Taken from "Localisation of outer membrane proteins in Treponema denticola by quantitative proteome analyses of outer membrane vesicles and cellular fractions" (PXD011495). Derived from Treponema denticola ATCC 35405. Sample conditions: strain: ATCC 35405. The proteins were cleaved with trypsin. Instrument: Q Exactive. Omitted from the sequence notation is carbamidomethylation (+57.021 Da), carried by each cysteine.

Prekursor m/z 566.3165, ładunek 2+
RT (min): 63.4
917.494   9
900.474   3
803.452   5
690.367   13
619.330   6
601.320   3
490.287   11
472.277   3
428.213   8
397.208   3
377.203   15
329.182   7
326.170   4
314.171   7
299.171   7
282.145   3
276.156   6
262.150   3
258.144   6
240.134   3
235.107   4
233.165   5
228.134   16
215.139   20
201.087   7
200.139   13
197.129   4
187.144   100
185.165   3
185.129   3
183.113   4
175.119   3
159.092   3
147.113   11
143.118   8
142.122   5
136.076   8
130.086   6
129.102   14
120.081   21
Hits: {"TLNLAELTEK": 0.99}
Modified residues: none
Intensity explained: 79%
Bonds covered: 8 of 9
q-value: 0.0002
Protein: Uncharacterized protein (TDE_2712, Q73J64)
Protein positions: 100-109
Species: Treponema denticola
Precursor neutral mass: 1130.618 Da
Peak identities:
m/z 147.113: y(1) +K
m/z 276.156: y(2) +E
m/z 377.203: y(3) +T
m/z 490.287: y(4) +L
m/z 619.330: y(5) +E
m/z 690.367: y(6) +A
m/z 803.452: y(7) +L
m/z 917.494: y(8) +N
m/z 215.139: b(2) +TL
m/z 329.182: b(3) +N
m/z 129.102: y(1)-18
m/z 130.086: y(1)-17
m/z 258.144: y(2)-18
m/z 472.277: y(4)-18
m/z 601.320: y(5)-18
m/z 900.474: y(8)-17
m/z 197.129: b(2)-18
m/z 187.144: a(2)
m/z 185.129: LA internal
m/z 200.139: LN-28 internal
m/z 201.087: AE internal
m/z 228.134: LN internal
m/z 299.171: NLA internal
m/z 314.171: LAE internal
m/z 428.213: NLAE internal